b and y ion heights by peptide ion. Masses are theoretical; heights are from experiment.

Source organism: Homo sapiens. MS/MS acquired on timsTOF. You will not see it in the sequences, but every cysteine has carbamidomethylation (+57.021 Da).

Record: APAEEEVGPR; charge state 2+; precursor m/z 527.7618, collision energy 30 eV
329.193 <0.81> y3
369.177 <0.62> b4
428.262 <0.43> y4
557.304 <0.70> y5
686.347 <0.45> y6
815.389 <0.41> y7
886.427 <0.46> y8
983.479 <1.00> y9

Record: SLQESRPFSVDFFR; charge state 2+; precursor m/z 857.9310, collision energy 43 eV
458.225 <1.00> b4
469.256 <0.95> y3
545.257 <0.30> b5
584.283 <0.74> y4
683.351 <0.57> y5
701.358 <0.39> b6
770.383 <0.73> y6
798.410 <0.13> b7
917.452 <0.62> y7
1014.504 <0.30> y8
1246.606 <0.65> b11
1393.675 <0.11> b12

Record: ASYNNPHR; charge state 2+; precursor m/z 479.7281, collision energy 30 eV
322.140 <1.00> b3
409.231 <0.45> y3
523.274 <0.42> y4
550.226 <0.51> b5
637.316 <0.68> y5
647.278 <0.21> b6
784.337 <0.39> b7
800.380 <0.32> y6
887.412 <0.19> y7

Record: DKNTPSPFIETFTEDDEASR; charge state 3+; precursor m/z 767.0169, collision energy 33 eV
358.172 <0.95> b3
444.217 <0.65> b8^2+
459.220 <0.21> b4
462.231 <0.33> y4
500.759 <0.46> b9^2+
535.225 <0.36> y9^2+
556.273 <0.56> b5
577.258 <0.53> y5
585.749 <0.97> y10^2+
615.804 <0.63> b11^2+
643.305 <0.21> b6
689.338 <1.00> b12^2+
692.285 <0.82> y6
706.812 <0.62> y12^2+
821.327 <0.45> y7
828.873 <0.63> y14^2+
887.426 <0.51> b8
920.915 <0.54> y16^2+
922.375 <0.58> y8
983.931 <0.60> b17^2+
1000.510 <0.44> b9
1069.443 <0.40> y9
1129.552 <0.40> b10
1170.491 <0.41> y10
1412.618 <0.26> y12

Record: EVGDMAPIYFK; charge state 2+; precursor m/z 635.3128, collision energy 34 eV
457.245 <0.37> y3
667.381 <1.00> y5
738.419 <0.62> y6
869.459 <0.45> y7
984.486 <0.44> y8
1041.507 <0.37> y9
1140.576 <0.21> y10

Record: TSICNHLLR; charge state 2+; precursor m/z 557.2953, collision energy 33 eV
288.203 <0.33> y2
401.287 <0.39> y3
538.346 <0.36> y4
652.389 <0.93> y5
713.304 <0.37> b6
812.420 <1.00> y6
826.388 <0.16> b7
925.504 <0.22> y7
939.472 <0.32> b8
1012.536 <0.29> y8